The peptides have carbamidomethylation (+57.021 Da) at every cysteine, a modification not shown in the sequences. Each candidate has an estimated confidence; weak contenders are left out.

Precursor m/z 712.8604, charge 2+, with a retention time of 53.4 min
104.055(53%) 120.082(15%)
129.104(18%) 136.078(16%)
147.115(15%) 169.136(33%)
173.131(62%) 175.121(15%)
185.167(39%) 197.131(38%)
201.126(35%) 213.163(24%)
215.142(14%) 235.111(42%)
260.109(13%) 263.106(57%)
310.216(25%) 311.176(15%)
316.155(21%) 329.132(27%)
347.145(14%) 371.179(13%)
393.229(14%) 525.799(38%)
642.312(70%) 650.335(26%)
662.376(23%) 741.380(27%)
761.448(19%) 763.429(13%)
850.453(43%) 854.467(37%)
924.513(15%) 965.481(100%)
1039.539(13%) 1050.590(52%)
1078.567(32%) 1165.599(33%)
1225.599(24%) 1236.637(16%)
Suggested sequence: AGMSIDSLQEFAR
Confidence: 0.90
Error: +20.8 ppm | Explained intensity: 32% | Observed mass: 1423.706 Da | Stretches of unproven order: A1-M3, S7-L8, Q9-E10, F11-A12
Fragment matches: {"y1+": 175.121, "y3+": 393.229, "y5+": 650.335, "y7+": 850.453, "y8+": 965.481, "y9+": 1078.567, "y10+": 1165.599, "b3+": 260.109, "b4+": 347.145, "b4-H2O+": 329.132, "immonium M": 104.055, "immonium F": 120.082}
Likely interfering peptide: SIDADYVMVTVGR [z=2] - b2+ 201.126, b3+ 316.155, y6+ 662.376, y7+ 761.448, y8+ 924.513, y9+ 1039.539, y11+ 1225.599

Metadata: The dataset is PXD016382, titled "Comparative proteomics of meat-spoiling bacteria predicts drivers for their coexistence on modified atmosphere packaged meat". Recorded for this sample: material: bacterial cells; medium: meat simulation medium; time: exponential growth phase. Proteolysis: trypsin. The instrument was Q Exactive HF-X, and the fragmentation method was HCD.